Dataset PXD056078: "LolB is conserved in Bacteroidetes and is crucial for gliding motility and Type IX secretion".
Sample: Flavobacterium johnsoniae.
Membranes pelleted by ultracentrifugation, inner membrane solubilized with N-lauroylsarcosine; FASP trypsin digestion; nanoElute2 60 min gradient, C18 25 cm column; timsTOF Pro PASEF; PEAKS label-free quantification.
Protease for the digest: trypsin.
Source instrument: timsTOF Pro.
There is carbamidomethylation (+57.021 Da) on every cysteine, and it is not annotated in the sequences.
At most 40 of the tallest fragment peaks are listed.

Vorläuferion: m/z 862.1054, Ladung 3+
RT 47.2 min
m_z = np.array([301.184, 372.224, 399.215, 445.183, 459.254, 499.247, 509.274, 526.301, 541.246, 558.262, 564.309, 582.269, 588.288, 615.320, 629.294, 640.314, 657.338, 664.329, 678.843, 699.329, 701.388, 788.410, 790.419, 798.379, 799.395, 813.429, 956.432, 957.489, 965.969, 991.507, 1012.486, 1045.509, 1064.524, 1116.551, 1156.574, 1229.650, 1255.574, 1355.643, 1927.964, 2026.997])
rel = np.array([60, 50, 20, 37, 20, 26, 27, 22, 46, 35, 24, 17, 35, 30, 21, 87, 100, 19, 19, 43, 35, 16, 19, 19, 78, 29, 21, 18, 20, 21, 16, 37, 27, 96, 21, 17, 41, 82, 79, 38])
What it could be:
1. MANAGLVPSDVTQAIAEQSLESAPGK [99%]
Mods: none
Molecular formula: C109H182N30O40S
Monoisotopic mass: 2583.2850 Da
Share of listed intensity explained: 64%
Source protein: Hydrophobe/amphiphile efflux-1 (HAE1) family protein (SAMN05444388_104359, A0A1M5MZ37)
Protein's organism: Flavobacterium johnsoniae
Observed mass: 2583.294 Da
Residues whose order the peaks leave open: M1-G5, P8-D10, V11-T12, Q13-A14, E17-Q18, P24-K26
Peak annotations:
301.184	y3
372.224	y4
445.183	b5
459.254	y5
541.246	b6-NH3
558.262	b6
588.288	y6
615.320	y12^2
640.314	b7-NH3
657.338	b7
701.388	y7
788.410	y8
956.432	b10
1045.509	y10
1116.551	y11
1156.574	b12
1229.650	y12
1355.643	b14
1927.964	y19
2026.997	y20